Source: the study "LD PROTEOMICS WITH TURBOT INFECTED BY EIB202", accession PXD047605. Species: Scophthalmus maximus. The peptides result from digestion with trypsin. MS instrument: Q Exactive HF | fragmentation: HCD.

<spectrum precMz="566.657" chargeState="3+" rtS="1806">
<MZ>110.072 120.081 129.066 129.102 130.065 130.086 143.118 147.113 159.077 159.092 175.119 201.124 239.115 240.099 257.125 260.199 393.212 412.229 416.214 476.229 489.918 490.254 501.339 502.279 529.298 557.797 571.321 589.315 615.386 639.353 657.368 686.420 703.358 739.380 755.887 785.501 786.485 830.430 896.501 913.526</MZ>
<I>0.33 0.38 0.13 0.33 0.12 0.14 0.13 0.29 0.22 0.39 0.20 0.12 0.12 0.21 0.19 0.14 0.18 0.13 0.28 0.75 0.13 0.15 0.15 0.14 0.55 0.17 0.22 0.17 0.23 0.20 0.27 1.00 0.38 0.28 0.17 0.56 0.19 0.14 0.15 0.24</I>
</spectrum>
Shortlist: {"KDTAIQQQVANLQLK": "99%"}
Molecular formula: C73H128N22O24
Calculated mass: 1696.9472 Da
Bonds covered: 10 of 14
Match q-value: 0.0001
Annotation:
- y6, 686.42
- y7, 785.50
- b5, 529.30
- y1-H2O, 129.10
- y1, 147.11
- b4, 416.21
- b6, 657.37
- y5, 615.39
- b6-H2O, 639.35
- b7++, 393.21
- y4, 501.34
- y2, 260.20
- y1-NH3, 130.09